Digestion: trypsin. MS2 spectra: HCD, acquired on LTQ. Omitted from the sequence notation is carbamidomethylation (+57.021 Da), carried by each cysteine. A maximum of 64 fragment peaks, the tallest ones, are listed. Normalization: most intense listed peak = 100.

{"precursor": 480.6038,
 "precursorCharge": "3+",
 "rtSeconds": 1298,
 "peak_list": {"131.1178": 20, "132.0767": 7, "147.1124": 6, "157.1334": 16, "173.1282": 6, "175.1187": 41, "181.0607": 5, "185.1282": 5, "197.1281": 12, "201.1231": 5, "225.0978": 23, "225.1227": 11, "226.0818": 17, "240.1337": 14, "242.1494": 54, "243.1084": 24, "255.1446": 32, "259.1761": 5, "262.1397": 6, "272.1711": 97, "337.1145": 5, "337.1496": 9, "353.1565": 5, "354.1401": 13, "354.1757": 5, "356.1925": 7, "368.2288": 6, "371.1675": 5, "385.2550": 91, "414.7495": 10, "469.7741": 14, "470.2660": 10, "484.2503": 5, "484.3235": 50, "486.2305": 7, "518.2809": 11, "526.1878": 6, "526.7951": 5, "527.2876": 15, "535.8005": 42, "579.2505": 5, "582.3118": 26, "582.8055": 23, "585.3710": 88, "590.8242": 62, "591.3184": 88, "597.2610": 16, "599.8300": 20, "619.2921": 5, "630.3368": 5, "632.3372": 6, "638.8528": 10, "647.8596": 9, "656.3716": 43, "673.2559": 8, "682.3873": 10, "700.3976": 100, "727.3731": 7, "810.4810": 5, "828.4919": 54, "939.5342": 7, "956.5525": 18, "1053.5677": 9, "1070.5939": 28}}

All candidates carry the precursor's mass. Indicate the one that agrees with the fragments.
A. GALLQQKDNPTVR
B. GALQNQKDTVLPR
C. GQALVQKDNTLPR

The peptide is GALQNQKDTVLPR (B).

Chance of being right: 99%
Annotation:
y1 175.1187
y2 272.1711
y3 385.2550
y4 484.3235
y5 585.3710
y6 700.3976
y7 828.4919
y7++ 414.7495
y8 956.5525
y9 1070.5939
y9++ 535.8005
y10++ 599.8300
y11++ 656.3716
b3 242.1494
b5 484.2503
y2-NH3 255.1446
y3-NH3 368.2288
y6-H2O 682.3873
y7-H2O 810.4810
y8-H2O++ 469.7741
y8-NH3++ 470.2660
y9-NH3 1053.5677
y9-H2O++ 526.7951
y9-NH3++ 527.2876
y10-H2O++ 590.8242
y10-NH3++ 591.3184
y11-NH3++ 647.8596
int(AL-CO) 157.1334
int(TV-CO) 173.1282
int(AL) 185.1282
int(TV) 201.1231
int(QN) 243.1084
int(LQN) 356.1925
int(QNQ) 371.1675
int(NQKD) 486.2305